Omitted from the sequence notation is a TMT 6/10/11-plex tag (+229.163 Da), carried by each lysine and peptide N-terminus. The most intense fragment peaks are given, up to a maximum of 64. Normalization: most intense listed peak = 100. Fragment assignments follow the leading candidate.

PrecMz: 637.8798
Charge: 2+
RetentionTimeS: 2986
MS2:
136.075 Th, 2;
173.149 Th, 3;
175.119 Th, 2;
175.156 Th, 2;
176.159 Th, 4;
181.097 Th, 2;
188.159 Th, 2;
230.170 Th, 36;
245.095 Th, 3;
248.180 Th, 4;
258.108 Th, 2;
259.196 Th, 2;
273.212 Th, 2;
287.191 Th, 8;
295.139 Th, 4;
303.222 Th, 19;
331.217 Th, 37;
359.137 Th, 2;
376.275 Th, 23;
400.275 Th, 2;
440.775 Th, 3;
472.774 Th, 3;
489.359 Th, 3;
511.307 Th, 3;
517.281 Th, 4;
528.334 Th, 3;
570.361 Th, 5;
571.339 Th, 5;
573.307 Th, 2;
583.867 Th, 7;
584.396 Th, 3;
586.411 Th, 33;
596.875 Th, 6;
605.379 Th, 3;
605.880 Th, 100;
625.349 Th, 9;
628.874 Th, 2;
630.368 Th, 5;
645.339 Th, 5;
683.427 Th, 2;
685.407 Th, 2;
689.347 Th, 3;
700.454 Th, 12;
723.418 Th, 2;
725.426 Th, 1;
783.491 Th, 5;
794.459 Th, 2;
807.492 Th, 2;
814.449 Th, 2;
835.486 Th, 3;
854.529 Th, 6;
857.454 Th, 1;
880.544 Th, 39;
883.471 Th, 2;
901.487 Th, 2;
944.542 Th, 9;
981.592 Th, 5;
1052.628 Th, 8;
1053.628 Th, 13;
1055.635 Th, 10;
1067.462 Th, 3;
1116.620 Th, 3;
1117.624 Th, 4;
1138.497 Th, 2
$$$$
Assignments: y1 at 376.275, y2 at 489.359, y3 at 586.411, y4 at 700.454, y6 at 944.542, y6^2 at 472.774, b1 at 331.217, b4 at 689.347, y4-NH3 at 683.427, y5-CH4SO at 783.491, y6-CH4SO at 880.544, y6-CH4SO^2 at 440.775, b3-CH4SO at 511.307, b4-CH4SO at 625.349, b6-CH4SO at 835.486, a1 at 303.222, a2 at 400.275, precursor-CH4SO^2 at 605.880, precursor-H2O^2 at 628.874, int(PM(ox)N) at 359.137, intact tag at 230.170
Proposed sequence: TPM(ox)NPIK 0.99
Modified residues: oxidation on M3
Mass error: -1.5 ppm
Explained intensity: 69%
Cleavages seen: 5 of 6
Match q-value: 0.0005
Neutral mass: 1273.745 Da
Order not fixed by the main ion series: P2-M3

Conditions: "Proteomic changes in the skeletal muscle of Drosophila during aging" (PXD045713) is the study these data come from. Sample from Drosophila melanogaster. Conditions of this sample: run type: fraction series; strain: w1118; material: thorax (skeletal muscle), male; mixed conditions: age 1 week and 8 weeks; fraction: 2. Proteins were cut into peptides with trypsin. The mass spectrometer used was Orbitrap Fusion, with HCD as the fragmentation method.